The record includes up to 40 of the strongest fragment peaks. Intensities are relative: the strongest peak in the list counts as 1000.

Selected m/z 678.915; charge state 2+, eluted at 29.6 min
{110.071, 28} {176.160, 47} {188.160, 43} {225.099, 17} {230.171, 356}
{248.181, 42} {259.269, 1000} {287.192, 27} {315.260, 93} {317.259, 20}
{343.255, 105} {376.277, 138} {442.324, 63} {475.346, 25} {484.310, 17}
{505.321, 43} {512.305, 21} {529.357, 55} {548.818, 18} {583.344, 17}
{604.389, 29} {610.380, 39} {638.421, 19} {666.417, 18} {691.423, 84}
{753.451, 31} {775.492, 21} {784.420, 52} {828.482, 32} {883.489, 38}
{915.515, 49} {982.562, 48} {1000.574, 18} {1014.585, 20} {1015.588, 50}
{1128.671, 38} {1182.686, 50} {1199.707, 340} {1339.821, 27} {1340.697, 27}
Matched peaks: y1 +K[+229.1629] = 376.277; y2 +E = 505.321; y3 +V = 604.389; y4 +S = 691.423; y5 +H = 828.482; y6 +S = 915.515; y7 +V = 1014.585; b1 +[+229.1629]-I = 343.255; b2 +V = 442.324; b3 +S = 529.357; b4 +H = 666.417; b5 +S = 753.451; a1 = 315.260; a4 = 638.421; H immonium = 110.071; whole tag = 230.171
Candidate peptides:
#1 [+229.1629]-IVSHSVEK[+229.1629] (confident, 99%)
Modified residues: a TMT 6/10/11-plex tag on the N-terminus and a TMT 6/10/11-plex tag on K8
Chemical formula: C55[13C]8H107N13[15N]2O17
Intensity explained: 36%
Cleavages seen: 7 of 7
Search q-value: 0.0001
Protein: Peptide deformylase 2 (defB, Q45495)
Residues: 94-101
Taxon: Bacillus subtilis
Measured neutral mass: 1355.815 Da

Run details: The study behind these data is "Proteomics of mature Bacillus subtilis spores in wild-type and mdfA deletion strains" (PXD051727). Biological source: Bacillus subtilis PY79. The sample: strain: PY79; material: mature spores; extract: high pH reversed-phase peptide fraction; fraction: 4. Proteolysis was carried out with trypsin. Spectrometer: Orbitrap Fusion.